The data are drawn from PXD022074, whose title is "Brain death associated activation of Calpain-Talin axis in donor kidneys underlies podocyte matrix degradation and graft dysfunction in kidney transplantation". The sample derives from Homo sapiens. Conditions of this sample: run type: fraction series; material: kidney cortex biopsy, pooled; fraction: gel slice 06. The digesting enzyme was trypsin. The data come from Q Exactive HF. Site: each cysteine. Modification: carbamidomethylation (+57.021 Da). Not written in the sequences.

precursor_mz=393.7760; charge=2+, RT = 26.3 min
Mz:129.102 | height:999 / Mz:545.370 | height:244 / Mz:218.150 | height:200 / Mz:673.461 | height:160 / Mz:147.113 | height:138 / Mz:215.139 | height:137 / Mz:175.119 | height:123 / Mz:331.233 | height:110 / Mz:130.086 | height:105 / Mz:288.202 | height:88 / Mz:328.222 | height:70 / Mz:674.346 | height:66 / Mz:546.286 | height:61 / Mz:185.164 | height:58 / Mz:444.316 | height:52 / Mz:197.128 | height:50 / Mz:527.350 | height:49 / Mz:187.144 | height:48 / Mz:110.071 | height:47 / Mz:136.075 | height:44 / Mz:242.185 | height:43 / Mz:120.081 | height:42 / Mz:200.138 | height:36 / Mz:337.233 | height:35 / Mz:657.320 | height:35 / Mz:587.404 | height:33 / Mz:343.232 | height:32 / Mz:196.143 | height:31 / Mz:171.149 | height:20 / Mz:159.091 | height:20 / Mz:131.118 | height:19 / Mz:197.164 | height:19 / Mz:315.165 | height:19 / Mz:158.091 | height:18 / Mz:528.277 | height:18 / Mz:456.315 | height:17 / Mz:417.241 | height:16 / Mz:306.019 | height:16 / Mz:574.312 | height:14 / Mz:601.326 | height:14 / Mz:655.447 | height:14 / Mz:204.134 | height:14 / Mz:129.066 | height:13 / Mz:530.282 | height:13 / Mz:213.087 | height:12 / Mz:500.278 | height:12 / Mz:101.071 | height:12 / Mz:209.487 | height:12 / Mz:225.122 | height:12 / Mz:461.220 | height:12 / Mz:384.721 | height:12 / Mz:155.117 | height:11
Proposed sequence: IKTLIAK
Estimated confidence: 99%
Intensity explained: 66%; Protein: Pleckstrin homology domain-containing family A member 6 (PLEKHA6, Q9Y2H5); Protein's organism: Homo sapiens; Measured neutral mass: 785.537 Da; Order not fixed by the main ion series: none
Peak annotations: y1-H2O (129.10); y1-NH3 (130.09); y1 (147.11); y2-H2O (200.14); y2 (218.15); b2 (242.19); int. TLI (328.22); y3 (331.23); y6++ (337.23); b3 (343.23); y4 (444.32); b4 (456.32); y5-H2O (527.35); y5 (545.37); y6-H2O (655.45); y6 (673.46)